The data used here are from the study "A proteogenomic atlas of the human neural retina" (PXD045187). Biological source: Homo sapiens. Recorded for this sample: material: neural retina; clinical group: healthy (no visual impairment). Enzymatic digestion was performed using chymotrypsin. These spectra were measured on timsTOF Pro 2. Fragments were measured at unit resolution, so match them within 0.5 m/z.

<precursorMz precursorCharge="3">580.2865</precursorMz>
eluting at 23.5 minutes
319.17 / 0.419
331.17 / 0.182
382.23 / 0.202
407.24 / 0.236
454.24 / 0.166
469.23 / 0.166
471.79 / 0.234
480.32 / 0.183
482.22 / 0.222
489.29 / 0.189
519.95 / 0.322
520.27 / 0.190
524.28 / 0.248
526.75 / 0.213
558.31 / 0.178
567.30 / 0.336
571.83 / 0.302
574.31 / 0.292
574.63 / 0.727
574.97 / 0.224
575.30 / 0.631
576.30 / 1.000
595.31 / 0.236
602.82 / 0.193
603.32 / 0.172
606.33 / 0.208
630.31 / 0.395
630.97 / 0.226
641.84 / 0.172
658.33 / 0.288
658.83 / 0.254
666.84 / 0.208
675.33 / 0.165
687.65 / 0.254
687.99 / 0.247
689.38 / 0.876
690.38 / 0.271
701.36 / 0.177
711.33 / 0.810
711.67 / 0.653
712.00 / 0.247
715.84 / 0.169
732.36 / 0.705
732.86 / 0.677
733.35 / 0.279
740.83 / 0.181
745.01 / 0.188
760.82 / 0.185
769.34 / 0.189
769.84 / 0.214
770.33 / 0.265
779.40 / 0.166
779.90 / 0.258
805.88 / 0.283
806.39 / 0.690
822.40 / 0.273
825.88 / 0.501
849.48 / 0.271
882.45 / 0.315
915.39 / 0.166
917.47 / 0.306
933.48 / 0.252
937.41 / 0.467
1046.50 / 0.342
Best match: KFMQASEDLLKEHY [secure]
Elemental formula: C78H119N19O24S | Intensity explained: 43% | Backbone bonds with an ion: 12 of 13 | Measured neutral mass: 1737.838 Da
Assignments:
319.17 / 0.419 = y2+
331.17 / 0.182 = ?
382.23 / 0.202 = ?
407.24 / 0.236 = b3+
454.24 / 0.166 = ?
469.23 / 0.166 = b8++
471.79 / 0.234 = ?
480.32 / 0.183 = ?
482.22 / 0.222 = ?
489.29 / 0.189 = ?
519.95 / 0.322 = b13+++
520.27 / 0.190 = ?
524.28 / 0.248 = ?
526.75 / 0.213 = ?
558.31 / 0.178 = y4-H2O+ or y9-H2O++
567.30 / 0.336 = y9++
571.83 / 0.302 = ?
574.31 / 0.292 = ?
574.63 / 0.727 = parent-H2O+++
574.97 / 0.224 = ?
575.30 / 0.631 = ?
576.30 / 1.000 = y4+
595.31 / 0.236 = ?
602.82 / 0.193 = y10++
603.32 / 0.172 = ?
606.33 / 0.208 = b5+
630.31 / 0.395 = ?
630.97 / 0.226 = ?
641.84 / 0.172 = ?
658.33 / 0.288 = ?
658.83 / 0.254 = ?
666.84 / 0.208 = y11++
675.33 / 0.165 = b6-H2O+
687.65 / 0.254 = ?
687.99 / 0.247 = ?
689.38 / 0.876 = y5+
690.38 / 0.271 = y5+ isotope
701.36 / 0.177 = ?
711.33 / 0.810 = b12++
711.67 / 0.653 = ?
712.00 / 0.247 = ?
715.84 / 0.169 = ?
732.36 / 0.705 = y12++
732.86 / 0.677 = ?
733.35 / 0.279 = ?
740.83 / 0.181 = ?
745.01 / 0.188 = ?
760.82 / 0.185 = ?
769.34 / 0.189 = ?
769.84 / 0.214 = ?
770.33 / 0.265 = ?
779.40 / 0.166 = b13++
779.90 / 0.258 = ?
805.88 / 0.283 = y13++
806.39 / 0.690 = ?
822.40 / 0.273 = b7+
825.88 / 0.501 = ?
849.48 / 0.271 = ?
882.45 / 0.315 = ?
915.39 / 0.166 = ?
917.47 / 0.306 = y7+
933.48 / 0.252 = ?
937.41 / 0.467 = b8+
1046.50 / 0.342 = y8+